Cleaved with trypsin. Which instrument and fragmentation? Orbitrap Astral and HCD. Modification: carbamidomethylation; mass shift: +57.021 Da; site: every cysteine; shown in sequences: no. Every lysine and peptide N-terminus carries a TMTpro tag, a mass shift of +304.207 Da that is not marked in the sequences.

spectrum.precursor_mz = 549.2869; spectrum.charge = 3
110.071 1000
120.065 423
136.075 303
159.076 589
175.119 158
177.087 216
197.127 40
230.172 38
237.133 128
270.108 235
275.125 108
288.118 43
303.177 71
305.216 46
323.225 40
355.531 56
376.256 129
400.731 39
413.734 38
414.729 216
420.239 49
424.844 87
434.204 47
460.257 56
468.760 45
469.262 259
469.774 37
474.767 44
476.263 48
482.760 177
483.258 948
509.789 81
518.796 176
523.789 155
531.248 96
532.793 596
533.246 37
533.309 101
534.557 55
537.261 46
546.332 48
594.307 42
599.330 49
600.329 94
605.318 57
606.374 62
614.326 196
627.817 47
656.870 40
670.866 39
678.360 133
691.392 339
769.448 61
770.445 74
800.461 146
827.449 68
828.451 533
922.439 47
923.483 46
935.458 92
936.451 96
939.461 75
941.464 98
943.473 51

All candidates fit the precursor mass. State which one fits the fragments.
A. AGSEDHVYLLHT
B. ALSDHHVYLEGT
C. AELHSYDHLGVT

Result: B, ALSDHHVYLEGT.

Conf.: confident, 99%
Ions assigned: Imm-H 110.071, y1 120.065, Imm-Y 136.075, y2-H2O 159.076, y2 177.087, int. HV 237.133, int. HH 275.125, y3-H2O 288.118, cleaved tag 305.216, b5++ 414.729, b6++ 483.258, b7-H2O++ 523.789, b7++ 532.793, b8-H2O++ 605.318, b8++ 614.326, b9++ 670.866, b4 691.392, a5 800.461, b5 828.451